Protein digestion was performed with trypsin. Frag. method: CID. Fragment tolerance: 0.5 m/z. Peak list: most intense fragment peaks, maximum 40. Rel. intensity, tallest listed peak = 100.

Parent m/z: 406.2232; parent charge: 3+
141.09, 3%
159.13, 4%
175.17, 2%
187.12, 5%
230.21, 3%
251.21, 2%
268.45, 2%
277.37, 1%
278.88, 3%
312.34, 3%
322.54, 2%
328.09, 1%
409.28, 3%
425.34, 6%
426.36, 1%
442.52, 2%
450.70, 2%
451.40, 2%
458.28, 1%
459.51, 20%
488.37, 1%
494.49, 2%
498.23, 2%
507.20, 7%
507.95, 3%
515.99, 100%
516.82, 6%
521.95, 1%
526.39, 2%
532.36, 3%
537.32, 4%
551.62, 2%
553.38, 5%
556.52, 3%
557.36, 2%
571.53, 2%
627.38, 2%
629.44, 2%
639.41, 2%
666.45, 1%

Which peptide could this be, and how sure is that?
GELNHIQIHR
Estimated confidence: almost certain, 99%

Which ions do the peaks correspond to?
312.34 = y2 +HR, 425.34 = y3 +I, 553.38 = y4 +Q, 666.45 = y5 +I, 459.51 = y7++ +NH, 515.99 = y8++ +L, 187.12 = b2 +GE, 159.13 = a2, 426.36 = y3 iso1

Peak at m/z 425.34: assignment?
It is y3 at m/z 425.34: the last 3 residues (IHR), charge 1+.

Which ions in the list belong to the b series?
b2.

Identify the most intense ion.
Identity of m/z 515.99: y8++ - the last 8 residues (LNHIQIHR), charge 2+.